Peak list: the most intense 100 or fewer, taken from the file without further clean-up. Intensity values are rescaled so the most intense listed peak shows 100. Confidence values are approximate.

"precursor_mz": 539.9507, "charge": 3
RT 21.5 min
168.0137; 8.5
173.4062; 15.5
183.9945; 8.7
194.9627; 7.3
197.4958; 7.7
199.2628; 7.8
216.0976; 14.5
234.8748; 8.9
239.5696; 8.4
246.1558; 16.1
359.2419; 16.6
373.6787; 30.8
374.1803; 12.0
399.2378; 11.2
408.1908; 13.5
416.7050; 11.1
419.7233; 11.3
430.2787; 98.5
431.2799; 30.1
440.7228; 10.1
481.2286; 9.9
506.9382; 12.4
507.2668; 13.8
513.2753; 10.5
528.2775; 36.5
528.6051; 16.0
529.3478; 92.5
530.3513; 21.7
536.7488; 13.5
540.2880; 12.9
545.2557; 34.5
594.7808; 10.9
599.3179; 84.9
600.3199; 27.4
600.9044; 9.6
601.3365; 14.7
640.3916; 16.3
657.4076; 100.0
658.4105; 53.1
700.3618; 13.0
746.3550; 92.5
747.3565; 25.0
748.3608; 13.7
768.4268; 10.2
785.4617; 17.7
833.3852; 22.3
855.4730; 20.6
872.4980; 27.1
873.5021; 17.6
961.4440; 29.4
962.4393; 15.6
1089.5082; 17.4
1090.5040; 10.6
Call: RIEEAM(+15.99)SQQVAIAR (confidence 99%)
Monoisotopic mass: 1616.8304 Da
Intensity explained: 81%
Cleavages seen: 10 of 13
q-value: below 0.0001
Taxon: Ferrimicrobium acidiphilum
Neutral mass: 1616.830 Da
Order not shown by the fragments: R1-E3, A13-R14
Labelled peaks: y6 at 657.4076 | y4 at 430.2787 | y5 at 529.3478 | b6 at 746.3550 | b5 at 599.3179 | y6 13C at 658.4105 | b4 at 528.2775 | b9 2+ at 545.2557 | b6 2+ at 373.6787 | y4 13C at 431.2799 | b8 at 961.4440 | b5 13C at 600.3199 | y8 at 872.4980 | b6 13C at 747.3565 | b7 at 833.3852 | y5 13C at 530.3513 | y8-NH3 at 855.4730 | y7 at 785.4617 | y8 13C at 873.5021 | b9 at 1089.5082 | y3 at 359.2419 | y2 at 246.1558 | b8 13C at 962.4393 | internal SQ at 216.0976 | b6 13C2 at 748.3608 | b9-NH3 2+ at 536.7488 | b7-H2O 2+ at 408.1908 | b6 2+ 13C at 374.1803 | b3 at 399.2378 | b9 13C at 1090.5040 | b8 2+ at 481.2286

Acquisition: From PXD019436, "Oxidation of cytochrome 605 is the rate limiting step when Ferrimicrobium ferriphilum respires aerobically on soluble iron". The sample is from Ferrimicrobium acidiphilum DSM 19497. Peptides were produced with trypsin as the protease. Fragmentation: HCD; instrument: Orbitrap Fusion.